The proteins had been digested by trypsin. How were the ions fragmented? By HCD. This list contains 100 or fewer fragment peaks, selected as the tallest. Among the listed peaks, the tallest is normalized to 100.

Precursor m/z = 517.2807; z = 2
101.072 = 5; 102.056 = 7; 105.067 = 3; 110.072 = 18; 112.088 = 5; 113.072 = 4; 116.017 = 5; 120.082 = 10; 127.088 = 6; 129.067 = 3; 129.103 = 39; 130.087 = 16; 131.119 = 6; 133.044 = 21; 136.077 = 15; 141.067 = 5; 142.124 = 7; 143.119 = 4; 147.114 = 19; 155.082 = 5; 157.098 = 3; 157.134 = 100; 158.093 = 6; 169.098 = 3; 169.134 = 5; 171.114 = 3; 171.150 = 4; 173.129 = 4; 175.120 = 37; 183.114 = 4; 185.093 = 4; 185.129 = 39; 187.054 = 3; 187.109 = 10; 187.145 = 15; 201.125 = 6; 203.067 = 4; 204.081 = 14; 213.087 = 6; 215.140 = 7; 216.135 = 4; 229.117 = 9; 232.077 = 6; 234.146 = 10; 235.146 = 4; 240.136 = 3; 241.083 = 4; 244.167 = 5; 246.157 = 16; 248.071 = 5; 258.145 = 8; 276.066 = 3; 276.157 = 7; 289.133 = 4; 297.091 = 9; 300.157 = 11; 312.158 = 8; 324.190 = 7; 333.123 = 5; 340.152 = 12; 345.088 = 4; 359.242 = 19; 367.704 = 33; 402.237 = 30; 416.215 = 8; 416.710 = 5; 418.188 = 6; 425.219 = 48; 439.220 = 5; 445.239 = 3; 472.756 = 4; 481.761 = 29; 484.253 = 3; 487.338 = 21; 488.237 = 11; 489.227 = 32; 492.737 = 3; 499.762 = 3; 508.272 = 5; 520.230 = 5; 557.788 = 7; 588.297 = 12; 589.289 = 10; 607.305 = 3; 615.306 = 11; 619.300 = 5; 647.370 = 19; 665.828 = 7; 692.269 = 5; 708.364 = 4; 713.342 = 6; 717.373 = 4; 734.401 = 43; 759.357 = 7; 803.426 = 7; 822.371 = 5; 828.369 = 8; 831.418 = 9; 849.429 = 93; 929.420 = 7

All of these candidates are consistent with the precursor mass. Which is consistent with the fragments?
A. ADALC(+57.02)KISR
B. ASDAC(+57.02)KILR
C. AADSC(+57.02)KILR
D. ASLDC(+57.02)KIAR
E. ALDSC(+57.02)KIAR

E, i.e. ALDSC(+57.02)KIAR.

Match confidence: firm, 99%
Ion assignments:
* 175.120 = y1
* 246.157 = y2
* 359.242 = y3
* 487.338 = y4
* 647.370 = y5
* 324.190 = y5^2
* 734.401 = y6
* 367.704 = y6^2
* 849.429 = y7
* 425.219 = y7^2
* 481.761 = y8^2
* 185.129 = b2
* 300.157 = b3
* 158.093 = y1-NH3
* 717.373 = y6-NH3
* 831.418 = y7-H2O
* 416.215 = y7-H2O^2
* 416.710 = y7-NH3^2
* 472.756 = y8-H2O^2
* 157.134 = a2
* 508.272 = prec-H2O^2
* 201.125 = LD-CO internal
* 203.067 = DS internal
* 229.117 = LD internal
* 248.071 = SC(+57.02) internal
* 289.133 = C(+57.02)K internal
* 112.088 = R-NH3 immonium
* 133.044 = C(cam) immonium